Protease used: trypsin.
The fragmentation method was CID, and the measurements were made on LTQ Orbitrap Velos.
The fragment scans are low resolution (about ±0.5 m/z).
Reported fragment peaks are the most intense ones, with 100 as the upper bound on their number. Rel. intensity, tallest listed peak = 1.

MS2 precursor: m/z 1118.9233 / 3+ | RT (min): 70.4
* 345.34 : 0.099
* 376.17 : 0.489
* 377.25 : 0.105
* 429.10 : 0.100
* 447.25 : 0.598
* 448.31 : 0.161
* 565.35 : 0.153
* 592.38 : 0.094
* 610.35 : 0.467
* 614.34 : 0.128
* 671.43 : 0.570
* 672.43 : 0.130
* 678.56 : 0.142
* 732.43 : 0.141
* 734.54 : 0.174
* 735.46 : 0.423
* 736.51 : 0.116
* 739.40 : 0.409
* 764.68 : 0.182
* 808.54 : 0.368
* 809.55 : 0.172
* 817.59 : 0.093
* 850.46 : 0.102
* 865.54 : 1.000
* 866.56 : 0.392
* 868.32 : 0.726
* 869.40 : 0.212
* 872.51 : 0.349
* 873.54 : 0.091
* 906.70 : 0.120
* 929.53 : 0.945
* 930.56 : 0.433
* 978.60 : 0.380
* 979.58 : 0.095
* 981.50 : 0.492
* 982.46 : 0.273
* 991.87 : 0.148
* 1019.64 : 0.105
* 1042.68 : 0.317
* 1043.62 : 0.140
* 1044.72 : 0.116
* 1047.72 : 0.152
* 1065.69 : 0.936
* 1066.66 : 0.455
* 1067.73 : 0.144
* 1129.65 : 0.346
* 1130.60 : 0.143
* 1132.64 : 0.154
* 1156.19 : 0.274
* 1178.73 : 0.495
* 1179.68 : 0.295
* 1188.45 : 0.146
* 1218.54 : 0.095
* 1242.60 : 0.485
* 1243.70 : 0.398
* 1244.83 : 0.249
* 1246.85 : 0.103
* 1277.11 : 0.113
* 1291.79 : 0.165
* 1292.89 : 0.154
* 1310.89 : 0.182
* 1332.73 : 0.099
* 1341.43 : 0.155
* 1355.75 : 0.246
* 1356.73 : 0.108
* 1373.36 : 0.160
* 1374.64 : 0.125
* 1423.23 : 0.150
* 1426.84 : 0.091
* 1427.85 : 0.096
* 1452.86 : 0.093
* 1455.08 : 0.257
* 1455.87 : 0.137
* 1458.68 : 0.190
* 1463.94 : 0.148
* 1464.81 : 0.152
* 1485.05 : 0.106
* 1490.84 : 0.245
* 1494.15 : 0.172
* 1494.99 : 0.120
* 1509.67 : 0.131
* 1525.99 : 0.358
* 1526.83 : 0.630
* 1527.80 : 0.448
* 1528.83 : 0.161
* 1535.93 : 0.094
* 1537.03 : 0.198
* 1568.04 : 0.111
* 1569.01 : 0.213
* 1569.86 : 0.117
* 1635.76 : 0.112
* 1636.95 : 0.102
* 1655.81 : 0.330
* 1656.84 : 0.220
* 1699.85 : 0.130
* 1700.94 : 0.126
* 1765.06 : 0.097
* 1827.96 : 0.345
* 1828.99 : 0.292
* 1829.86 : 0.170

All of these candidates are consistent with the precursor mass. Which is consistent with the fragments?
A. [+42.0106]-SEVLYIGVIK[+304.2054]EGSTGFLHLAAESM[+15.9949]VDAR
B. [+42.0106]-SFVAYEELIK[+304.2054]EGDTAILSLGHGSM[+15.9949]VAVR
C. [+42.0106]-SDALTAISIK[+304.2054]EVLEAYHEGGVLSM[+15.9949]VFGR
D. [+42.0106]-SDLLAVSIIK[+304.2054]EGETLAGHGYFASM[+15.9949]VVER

The answer is B, [+42.0106]-SFVAYEELIK[+304.2054]EGDTAILSLGHGSM[+15.9949]VAVR.

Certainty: 0.99
Fragment ions: y9 at 929.53, b7 at 868.32, b10 at 1526.83, b4 at 447.25, b8 at 981.50, b3 at 376.17, y12 at 1242.60, b5 at 610.35, y9 isotope at 930.56, y7 at 735.46, b6 at 739.40, y12 isotope at 1243.70, y8 at 872.51, y11 at 1129.65, b13 at 1827.96, b11 at 1655.81, y10 at 1042.68, b8 isotope at 982.46, y24 2+ at 1455.08, y13 at 1355.75, b11 isotope at 1656.84, b7 isotope at 869.40, b21 2+ at 1310.89, y15 2+ at 764.68, b4 isotope at 448.31, y23 2+ at 1373.36, y11 2+ at 565.35, y11 isotope at 1130.60, y13 2+ or y6 at 678.56, y10 isotope at 1043.62, y17 at 1699.85, y17 isotope at 1700.94, y7 isotope at 736.51, y13 isotope at 1356.73, b3 isotope at 377.25, y17 2+ or b7-H2O at 850.46, y3 at 345.34, y14 isotope at 1427.85, b5-H2O at 592.38, y8 isotope at 873.54, y14 at 1426.84